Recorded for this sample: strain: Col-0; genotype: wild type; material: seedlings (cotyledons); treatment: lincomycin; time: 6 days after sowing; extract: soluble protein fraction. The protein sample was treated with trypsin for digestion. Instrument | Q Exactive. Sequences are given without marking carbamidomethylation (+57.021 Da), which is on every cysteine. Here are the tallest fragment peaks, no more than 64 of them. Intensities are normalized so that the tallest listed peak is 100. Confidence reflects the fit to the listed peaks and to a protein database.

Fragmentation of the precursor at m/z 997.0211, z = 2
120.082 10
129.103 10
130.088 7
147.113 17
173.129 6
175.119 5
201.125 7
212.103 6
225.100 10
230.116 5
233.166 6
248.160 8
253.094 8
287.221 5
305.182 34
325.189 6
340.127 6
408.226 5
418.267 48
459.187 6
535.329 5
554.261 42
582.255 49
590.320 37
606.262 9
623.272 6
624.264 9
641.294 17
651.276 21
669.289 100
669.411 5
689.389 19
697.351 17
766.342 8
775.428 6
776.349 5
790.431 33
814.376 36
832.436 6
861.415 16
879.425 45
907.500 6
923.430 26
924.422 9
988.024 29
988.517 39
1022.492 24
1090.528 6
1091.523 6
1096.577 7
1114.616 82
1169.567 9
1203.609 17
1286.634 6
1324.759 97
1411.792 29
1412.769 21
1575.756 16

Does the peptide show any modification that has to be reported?
Modifications to report: none.

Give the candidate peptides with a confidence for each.
SLEDHSPLPNITVGDIGTK (prob. 99%)

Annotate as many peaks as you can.
- y1+, 147.11
- y2+, 248.16
- y3+, 305.18
- y4+, 418.27
- y6+, 590.32
- y7+, 689.39
- y8+, 790.43
- y11+, 1114.62
- y13+, 1324.76
- y14+, 1411.79
- y16++, 832.44
- b2+, 201.13
- b5+, 582.26
- b6+, 669.29
- b7+, 766.34
- b8+, 879.43
- b10+, 1090.53
- b11+, 1203.61
- b15+, 1575.76
- y1-H2O+, 129.10
- y1-NH3+, 130.09
- b6-H2O+, 651.28
- b8-H2O+, 861.42
- b12-H2O+, 1286.63
- a2+, 173.13
- a5+, 554.26
- a6+, 641.29
- prec-H2O++, 988.02
- prec-NH3++, 988.52
- int PN, 212.10
- int HS, 225.10
- int DH, 253.09
- int LPN, 325.19
- int DHS, 340.13
- int PLPNI, 535.33
- b10+ isotope, 1091.52

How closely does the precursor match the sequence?
The expected m/z is 997.0155, making the error +5.6 ppm.

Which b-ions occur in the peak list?
b2, b5, b6, b7, b8, b10, b11 and b15.